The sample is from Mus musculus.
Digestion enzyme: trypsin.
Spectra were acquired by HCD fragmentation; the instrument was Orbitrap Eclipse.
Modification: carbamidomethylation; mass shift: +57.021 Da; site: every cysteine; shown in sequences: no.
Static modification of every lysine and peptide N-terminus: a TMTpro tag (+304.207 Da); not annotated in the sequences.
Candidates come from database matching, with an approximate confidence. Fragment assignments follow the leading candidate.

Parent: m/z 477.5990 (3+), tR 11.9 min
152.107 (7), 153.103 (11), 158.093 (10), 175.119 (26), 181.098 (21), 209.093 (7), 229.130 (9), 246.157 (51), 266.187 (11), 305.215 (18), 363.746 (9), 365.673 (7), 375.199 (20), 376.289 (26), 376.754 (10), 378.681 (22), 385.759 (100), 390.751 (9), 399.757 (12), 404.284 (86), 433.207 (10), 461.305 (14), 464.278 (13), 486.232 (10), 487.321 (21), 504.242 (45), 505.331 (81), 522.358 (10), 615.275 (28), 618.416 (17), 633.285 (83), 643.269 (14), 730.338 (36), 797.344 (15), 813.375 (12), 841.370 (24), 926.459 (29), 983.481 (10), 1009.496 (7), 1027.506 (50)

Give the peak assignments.
175.12 (y1) | 246.16 (y2) | 375.20 (y3) | 504.24 (y4) | 633.29 (y5) | 730.34 (y6) | 365.67 (y6^2) | 813.38 (y7) | 926.46 (y8) | 1027.51 (y9) | 404.28 (b1) | 505.33 (b2) | 618.42 (b3) | 158.09 (y1-NH3) | 229.13 (y2-NH3) | 486.23 (y4-H2O) | 615.28 (y5-H2O) | 1009.50 (y9-H2O) | 487.32 (b2-H2O) | 376.29 (a1) | 153.10 (internal-T[-18.0106]P-CO) | 181.10 (internal-T[-18.0106]P) | 305.22 (cleaved tag)

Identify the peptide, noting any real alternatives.
VTLT[-18.0106]PEEEAR, fairly high